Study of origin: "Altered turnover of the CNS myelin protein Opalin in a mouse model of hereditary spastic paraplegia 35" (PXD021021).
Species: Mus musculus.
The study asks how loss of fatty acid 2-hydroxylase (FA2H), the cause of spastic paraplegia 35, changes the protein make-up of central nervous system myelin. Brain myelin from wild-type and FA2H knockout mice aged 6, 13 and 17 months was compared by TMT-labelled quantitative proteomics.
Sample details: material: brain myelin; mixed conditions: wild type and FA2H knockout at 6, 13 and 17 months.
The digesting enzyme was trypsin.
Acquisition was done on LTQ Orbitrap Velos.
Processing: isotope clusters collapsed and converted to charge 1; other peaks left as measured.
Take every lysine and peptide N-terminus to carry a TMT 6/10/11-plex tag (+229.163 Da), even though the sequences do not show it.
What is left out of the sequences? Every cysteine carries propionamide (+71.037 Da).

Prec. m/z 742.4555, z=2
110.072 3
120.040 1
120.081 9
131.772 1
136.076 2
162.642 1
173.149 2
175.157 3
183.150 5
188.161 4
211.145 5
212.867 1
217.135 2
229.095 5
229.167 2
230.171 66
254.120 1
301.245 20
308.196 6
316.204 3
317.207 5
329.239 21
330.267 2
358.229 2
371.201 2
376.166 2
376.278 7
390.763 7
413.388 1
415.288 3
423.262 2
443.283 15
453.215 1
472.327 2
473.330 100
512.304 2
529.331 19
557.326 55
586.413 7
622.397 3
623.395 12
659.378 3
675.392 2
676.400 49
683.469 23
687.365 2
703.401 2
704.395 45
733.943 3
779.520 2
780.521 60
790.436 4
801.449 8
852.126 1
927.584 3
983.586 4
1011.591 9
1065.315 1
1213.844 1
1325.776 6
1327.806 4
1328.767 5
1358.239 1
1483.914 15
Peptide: VNNFPPLPK
Estimated confidence: 99%
Formula: C65[13C]8H116N14[15N]2O16; Error: +0.0 ppm; Matched intensity: 86%; Bonds covered: 8 of 8; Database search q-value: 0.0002; Order not fixed by the main ion series: none
Assignments: 473.330 y2; 230.171 cleaved tag; 780.521 y5; 557.326 b3; 676.400 a4; 704.395 b4; 683.469 y4; 329.239 b1; 301.245 a1; 529.331 a3; 443.283 b2; 1483.914 p; 120.081 immonium F; 1011.591 b7; 801.449 b5; 390.763 y5^2+; 376.278 y1; 586.413 y3; 308.196 int(PPL); 211.145 int(PL); 183.150 int(PL-28); 229.095 int(NN); 983.586 a7; 733.943 p-17^2+; 927.584 y6; 415.288 a2; 376.166 int(NNF); 687.365 b4-17